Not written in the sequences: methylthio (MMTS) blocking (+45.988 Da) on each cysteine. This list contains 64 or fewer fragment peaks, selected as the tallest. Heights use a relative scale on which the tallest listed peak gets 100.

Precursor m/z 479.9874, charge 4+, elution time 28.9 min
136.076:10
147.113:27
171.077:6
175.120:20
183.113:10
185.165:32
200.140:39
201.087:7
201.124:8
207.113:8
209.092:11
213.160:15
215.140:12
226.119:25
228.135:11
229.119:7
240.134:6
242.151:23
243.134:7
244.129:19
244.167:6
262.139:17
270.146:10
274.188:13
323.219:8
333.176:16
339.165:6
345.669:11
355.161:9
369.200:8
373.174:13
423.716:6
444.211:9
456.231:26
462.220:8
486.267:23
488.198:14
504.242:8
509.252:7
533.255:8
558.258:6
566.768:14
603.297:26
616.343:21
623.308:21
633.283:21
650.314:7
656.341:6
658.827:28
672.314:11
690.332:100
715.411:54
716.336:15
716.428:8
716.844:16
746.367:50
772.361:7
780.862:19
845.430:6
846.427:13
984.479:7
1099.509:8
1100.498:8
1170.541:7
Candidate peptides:
- LDKEN[+0.9840]ALDRAEQAEADK (75%)
- LDKEN[+0.9840]AIDRAEQAEADK (25%)
Measured neutral mass: 1915.920 Da
What each peak is under the best match: y1 = 147.11, y2 = 262.14, y3 = 333.18, y4 = 462.22, y5 = 533.26, y9++ = 509.25, y10++ = 566.77, y11++ = 623.31, y12++ = 658.83, y13++ = 716.34, y14++ = 780.86, b2 = 229.12, b6 = 672.31, y2-H2O = 244.13, y4-H2O = 444.21, y10-NH3++ = 558.26, y12-NH3++ = 650.31, a2 = 201.12, DKE-H2O internal = 355.16, DKE internal = 373.17, DKEN[+0.9840] internal = 488.20, y13++ 13C = 716.84

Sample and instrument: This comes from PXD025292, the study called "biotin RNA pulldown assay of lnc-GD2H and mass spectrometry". Sample origin: Mus musculus. Experimental condition: strain: C2C12; material: myoblast cell protein extract; treatment: biotinylated lnc-GD2H RNA pulldown; extract: streptavidin RNA pulldown, excised gel band. Enzyme: trypsin. Tandem mass spectra were obtained on Q Exactive.